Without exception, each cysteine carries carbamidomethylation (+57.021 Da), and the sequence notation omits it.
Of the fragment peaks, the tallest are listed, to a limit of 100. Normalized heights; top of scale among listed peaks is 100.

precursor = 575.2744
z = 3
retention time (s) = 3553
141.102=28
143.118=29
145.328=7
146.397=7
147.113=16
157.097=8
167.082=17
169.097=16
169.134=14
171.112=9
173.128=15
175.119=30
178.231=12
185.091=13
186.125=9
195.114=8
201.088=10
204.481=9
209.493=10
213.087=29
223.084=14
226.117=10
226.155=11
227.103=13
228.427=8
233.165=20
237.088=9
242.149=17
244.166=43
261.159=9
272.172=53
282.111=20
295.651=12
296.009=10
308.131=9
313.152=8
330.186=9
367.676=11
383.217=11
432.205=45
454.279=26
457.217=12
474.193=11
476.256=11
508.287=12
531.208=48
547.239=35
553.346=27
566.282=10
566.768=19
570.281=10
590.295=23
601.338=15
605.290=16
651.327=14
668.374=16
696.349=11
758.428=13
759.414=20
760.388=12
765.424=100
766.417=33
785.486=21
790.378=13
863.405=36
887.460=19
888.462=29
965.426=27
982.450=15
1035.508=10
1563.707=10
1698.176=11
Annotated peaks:
* 175.119 = y1 +R
* 272.172 = y2 +P
* 651.327 = y5 +VIS(+79.97)
* 863.405 = y7 +PD
* 432.205 = y7(2+)
* 242.149 = b2 +LQ
* 605.290 = b5 +ESF
* 790.378 = b7 +QG
* 454.279 = y4-H3PO4
* 553.346 = y5-H3PO4
* 668.374 = y6-H3PO4
* 765.424 = y7-H3PO4
* 383.217 = y7-H3PO4(2+)
* 226.117 = internal-GAP
Peptide: LQESFQGAPDVIS(+79.97)PR (prob. 0.99)
Modified residues: phosphorylation on S13
Molecular formula: C72H115N20O27P
Calculated monoisotopic mass: 1722.7978 Da
Precursor error: +2.1 ppm
Intensity explained: 31%
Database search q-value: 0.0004
Organism: Mus musculus
Measured neutral mass: 1722.801 Da
Residues whose order the peaks leave open: L1-Q2, E3-F5, Q6-G7, P9-D10, V11-S13

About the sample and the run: The sample derives from Mus musculus. Sample conditions: strain: C57; material: sensorimotor cortex homogenate; treatment: monomeric alpha-synuclein (control); time: 3 months post-injection; extract: phosphopeptide enrichment (PolyMAC). Enzyme: trypsin. Setup: Orbitrap Fusion Lumos, HCD.